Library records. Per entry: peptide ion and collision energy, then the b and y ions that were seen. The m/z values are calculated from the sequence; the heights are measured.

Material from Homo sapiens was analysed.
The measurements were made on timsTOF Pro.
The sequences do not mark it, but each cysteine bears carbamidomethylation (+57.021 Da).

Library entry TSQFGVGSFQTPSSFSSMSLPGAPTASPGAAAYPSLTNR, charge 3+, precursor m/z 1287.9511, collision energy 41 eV
464.21=52.2% = b4
609.32=89.3% = y12++
620.30=37.1% = b6
687.38=56.6% = y6
688.35=34.6% = y14++
787.40=43.4% = y16++
822.92=100.0% = y17++
899.96=71.7% = y19++
1140.53=6.3% = b11
1152.57=32.7% = y24++
1217.63=27.7% = y12
1324.62=42.1% = b13
1361.66=47.2% = y28++
1573.80=19.5% = y16

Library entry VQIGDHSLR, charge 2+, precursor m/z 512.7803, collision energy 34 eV
375.24=80.5% = y3
512.29=100.0% = y4
627.32=58.5% = y5
684.34=92.7% = y6
797.43=97.6% = y7
925.48=72.0% = y8

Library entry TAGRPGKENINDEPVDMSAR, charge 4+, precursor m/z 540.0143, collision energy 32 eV
333.19=38.5% = y3
386.21=25.5% = b4
456.24=70.8% = b9++
464.23=52.8% = y4
540.29=41.6% = b6
579.26=100.0% = y5
627.32=94.4% = b12++
668.38=59.6% = b7
678.32=60.3% = y6
691.84=80.1% = b13++
740.36=73.9% = b14++
775.38=31.7% = y7
797.43=42.8% = b8
847.41=53.4% = b16++
911.47=37.3% = b9
1138.60=22.4% = b11

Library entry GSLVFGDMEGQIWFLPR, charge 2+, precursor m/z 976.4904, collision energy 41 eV
272.17=75.8% = y2
357.21=65.8% = b4
385.26=53.0% = y3
504.28=81.9% = b5
532.32=71.1% = y4
718.40=100.0% = y5
807.37=29.5% = b8
831.49=34.9% = y6
993.43=54.3% = b10
1016.57=53.7% = y8
1121.49=28.9% = b11
1145.61=45.0% = y9
1420.66=30.2% = b13
1595.77=32.2% = y13

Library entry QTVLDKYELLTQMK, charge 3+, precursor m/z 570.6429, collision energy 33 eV
278.15=55.6% = y2
507.26=52.3% = y4
557.29=37.3% = b5
602.33=17.7% = b10++
620.34=47.1% = y5
634.83=43.1% = y10++
691.37=100.0% = y11++
733.43=41.8% = y6
862.47=43.1% = y7

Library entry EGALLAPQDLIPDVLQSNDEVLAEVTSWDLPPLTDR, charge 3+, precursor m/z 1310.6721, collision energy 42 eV
290.15=97.4% = y2
391.19=50.4% = y3
555.31=100.0% = b6
601.33=54.0% = y5
698.38=92.0% = y6
811.47=67.2% = y7
895.45=83.2% = b9
926.49=46.0% = y8
1008.54=32.7% = b10
1121.62=24.8% = b11
1199.61=8.9% = y10
1405.20=31.9% = y25++

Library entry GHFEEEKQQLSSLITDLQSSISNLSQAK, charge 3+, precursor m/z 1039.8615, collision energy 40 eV
346.21=57.1% = y3
433.24=81.7% = y4
600.24=59.5% = b5
747.40=59.5% = y7
757.37=61.9% = b13++
813.91=100.0% = b14++
921.95=61.9% = b16++
1034.55=41.3% = y10
1162.61=34.9% = y11
1186.09=48.4% = b21++
1275.69=50.8% = y12
1286.63=78.6% = b23++